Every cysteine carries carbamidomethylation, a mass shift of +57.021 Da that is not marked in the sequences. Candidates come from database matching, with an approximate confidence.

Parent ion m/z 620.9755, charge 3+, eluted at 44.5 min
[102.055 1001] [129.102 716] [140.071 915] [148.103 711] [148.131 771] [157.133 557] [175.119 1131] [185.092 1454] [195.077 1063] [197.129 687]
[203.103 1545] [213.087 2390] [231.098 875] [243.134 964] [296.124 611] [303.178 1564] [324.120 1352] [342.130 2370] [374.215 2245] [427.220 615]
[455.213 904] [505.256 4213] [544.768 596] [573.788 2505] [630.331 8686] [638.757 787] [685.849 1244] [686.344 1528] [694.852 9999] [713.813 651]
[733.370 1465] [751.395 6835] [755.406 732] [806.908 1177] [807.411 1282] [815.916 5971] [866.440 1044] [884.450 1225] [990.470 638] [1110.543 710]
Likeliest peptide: ETELELREQLDMAGAR (0.99)
PTMs: none
Chemical formula: C76H129N23O29S
Calculated monoisotopic mass: 1859.9047 Da
Error: -0.0 ppm
Intensity explained: 83%
Ions assigned: 102.055 is a1, 175.119 is y1, 203.103 is a2, 213.087 is b2-H2O, 231.098 is b2, 243.134 is int. EL, 303.178 is y3, 342.130 is b3-H2O, 374.215 is y4, 427.220 is b7-H2O 2+, 455.213 is b4-H2O, 505.256 is y5, 573.788 is y10 2+, 630.331 is y11 2+, 685.849 is y12-H2O 2+, 686.344 is y12-NH3 2+, 694.852 is y12 2+, 733.370 is y7, 751.395 is y13 2+, 806.908 is y14-H2O 2+, 807.411 is y14-H2O 2+ iso1, 815.916 is y14 2+, 866.440 is y15 2+, 990.470 is y9, 1110.543 is b9-H2O

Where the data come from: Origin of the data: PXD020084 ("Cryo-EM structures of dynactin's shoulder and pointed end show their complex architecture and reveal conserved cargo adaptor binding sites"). The sample was taken from Homo sapiens. Recorded for this sample: run type: fraction series; material: purified dynactin complex from brain; treatment: BS3 crosslinking; dose: 1.5 mM BS3; time: 2 hours crosslinking at 4 °C; extract: strong cation exchange crosslink enrichment; fraction: SCX fractions 24-27. Enzyme: trypsin. Tandem mass spectra were obtained on Orbitrap Fusion Lumos.